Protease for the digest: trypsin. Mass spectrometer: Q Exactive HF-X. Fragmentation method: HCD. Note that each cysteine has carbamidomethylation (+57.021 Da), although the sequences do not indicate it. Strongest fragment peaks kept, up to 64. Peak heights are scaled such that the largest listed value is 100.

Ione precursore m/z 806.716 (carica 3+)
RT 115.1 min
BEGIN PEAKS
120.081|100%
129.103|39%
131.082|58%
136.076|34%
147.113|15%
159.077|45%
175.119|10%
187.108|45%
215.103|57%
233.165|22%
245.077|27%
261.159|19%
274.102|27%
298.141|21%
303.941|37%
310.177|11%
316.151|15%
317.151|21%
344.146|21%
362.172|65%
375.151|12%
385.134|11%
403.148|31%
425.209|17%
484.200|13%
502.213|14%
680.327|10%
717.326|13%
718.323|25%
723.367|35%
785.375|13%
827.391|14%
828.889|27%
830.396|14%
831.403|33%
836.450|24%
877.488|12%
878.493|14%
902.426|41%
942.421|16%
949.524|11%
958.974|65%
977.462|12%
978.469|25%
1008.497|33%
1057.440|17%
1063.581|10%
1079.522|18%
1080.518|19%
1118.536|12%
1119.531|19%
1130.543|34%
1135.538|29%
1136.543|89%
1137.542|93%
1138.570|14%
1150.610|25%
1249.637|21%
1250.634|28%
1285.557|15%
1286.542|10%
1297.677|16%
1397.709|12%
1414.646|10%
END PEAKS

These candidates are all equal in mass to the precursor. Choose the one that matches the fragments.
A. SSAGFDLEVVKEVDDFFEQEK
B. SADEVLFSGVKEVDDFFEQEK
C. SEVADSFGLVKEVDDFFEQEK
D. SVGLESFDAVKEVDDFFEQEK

Which one? B, SADEVLFSGVKEVDDFFEQEK.

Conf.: 99%
Labelled peaks: 120.081 = imm. F | 129.103 = y1-H2O | 131.082 = a2 | 147.113 = y1 | 159.077 = b2 | 274.102 = b3 | 344.146 = internal DEV | 375.151 = a4 | 385.134 = b4-H2O | 403.148 = b4 | 484.200 = b5-H2O | 502.213 = b5 | 680.327 = y5 | 785.375 = y13++ | 827.391 = y6 | 828.889 = y14++ | 831.403 = b8-H2O | 902.426 = y15++ | 942.421 = y7 | 958.974 = y16++ | 1008.497 = y17++ | 1057.440 = y8 | 1130.543 = y19++ | 1285.557 = y10